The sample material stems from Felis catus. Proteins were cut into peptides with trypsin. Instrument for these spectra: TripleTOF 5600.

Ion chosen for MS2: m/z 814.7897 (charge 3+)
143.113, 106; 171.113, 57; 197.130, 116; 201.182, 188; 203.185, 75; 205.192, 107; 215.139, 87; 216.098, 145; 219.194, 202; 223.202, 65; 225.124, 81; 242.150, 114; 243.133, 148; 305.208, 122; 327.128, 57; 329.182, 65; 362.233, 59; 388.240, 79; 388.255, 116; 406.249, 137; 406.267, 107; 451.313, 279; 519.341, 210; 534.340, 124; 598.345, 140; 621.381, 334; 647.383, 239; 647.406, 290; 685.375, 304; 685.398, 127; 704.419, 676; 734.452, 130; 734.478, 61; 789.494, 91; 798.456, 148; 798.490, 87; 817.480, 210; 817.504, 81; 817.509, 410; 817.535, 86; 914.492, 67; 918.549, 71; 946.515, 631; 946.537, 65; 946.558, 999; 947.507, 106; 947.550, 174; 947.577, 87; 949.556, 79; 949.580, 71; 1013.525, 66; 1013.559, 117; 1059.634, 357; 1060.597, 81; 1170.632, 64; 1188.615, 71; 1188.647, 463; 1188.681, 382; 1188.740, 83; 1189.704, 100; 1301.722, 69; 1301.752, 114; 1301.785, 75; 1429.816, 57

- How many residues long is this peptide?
  The peptide is 16 residues long.

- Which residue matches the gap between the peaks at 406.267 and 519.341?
  The interval measures 113.074 and matches leucine or isoleucine (L/I), residue mass 113.084.

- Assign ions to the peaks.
  451.313 y(1); 598.345 y(2); 685.375 y(3); 798.456 y(4); 1013.559 y(6); 406.267 b(1); 519.341 b(2); 647.406 b(3); 704.419 b(4); 817.509 b(5); 946.558 b(6); 1059.634 b(7); 1188.681 b(8); 1301.752 b(9); 1429.816 b(10); 621.381 y(3)-CH4SO; 949.556 y(6)-CH4SO; 918.549 a(6); 171.113 internal-GL; 215.139 internal-LE-CO; 216.098 internal-QS; 225.124 internal-LE-H2O; 242.150 internal-LQ; 243.133 internal-LE; 329.182 internal-LQS

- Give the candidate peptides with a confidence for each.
  1) [iTRAQ8plex]-TLQGLEIELQSQLSM[Oxidation]K[iTRAQ8plex] (very likely)
2) [iTRAQ8plex]-TIQGLEIELQSQLSM[Oxidation]K[iTRAQ8plex] (long shot)

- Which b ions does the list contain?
  b1, b2, b3, b4, b5, b6, b7, b8, b9 and b10.